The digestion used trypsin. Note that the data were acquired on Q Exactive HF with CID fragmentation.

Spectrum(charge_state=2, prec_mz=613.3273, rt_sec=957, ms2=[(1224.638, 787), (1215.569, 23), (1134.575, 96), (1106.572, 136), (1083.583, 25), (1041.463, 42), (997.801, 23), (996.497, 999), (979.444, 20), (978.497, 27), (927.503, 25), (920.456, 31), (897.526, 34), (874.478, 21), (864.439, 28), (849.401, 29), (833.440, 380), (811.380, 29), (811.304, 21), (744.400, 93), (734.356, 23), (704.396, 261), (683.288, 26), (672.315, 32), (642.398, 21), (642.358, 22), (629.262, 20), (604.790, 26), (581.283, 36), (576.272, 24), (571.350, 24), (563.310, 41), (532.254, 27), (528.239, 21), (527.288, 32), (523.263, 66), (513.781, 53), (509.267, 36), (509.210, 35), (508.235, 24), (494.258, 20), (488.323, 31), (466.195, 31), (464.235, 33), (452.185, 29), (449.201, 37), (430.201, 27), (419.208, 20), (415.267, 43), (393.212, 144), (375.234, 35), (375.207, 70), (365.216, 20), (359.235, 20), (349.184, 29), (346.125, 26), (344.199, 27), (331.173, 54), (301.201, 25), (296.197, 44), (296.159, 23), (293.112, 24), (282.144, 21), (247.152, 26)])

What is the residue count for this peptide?
The peptide has 10 residues.

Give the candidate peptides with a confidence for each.
TKYESELSLR (90%); TKYETEVSLR (5%)

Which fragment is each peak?
int. YE = 293.112 | int. ESE = 346.125 | a3 = 365.216 | b3-H2O = 375.207 | y3 = 375.234 | b3 = 393.212 | y4 = 488.323 | y6 = 704.396 | y7 = 833.440 | y8-H2O = 978.497 | y8 = 996.497 | y9-H2O = 1106.572

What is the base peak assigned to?
m/z 996.497 is labelled y8, which refers to the last 8 residues (YESELSLR), charge 1+.

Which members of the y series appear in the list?
y3, y4, y6, y7 and y8.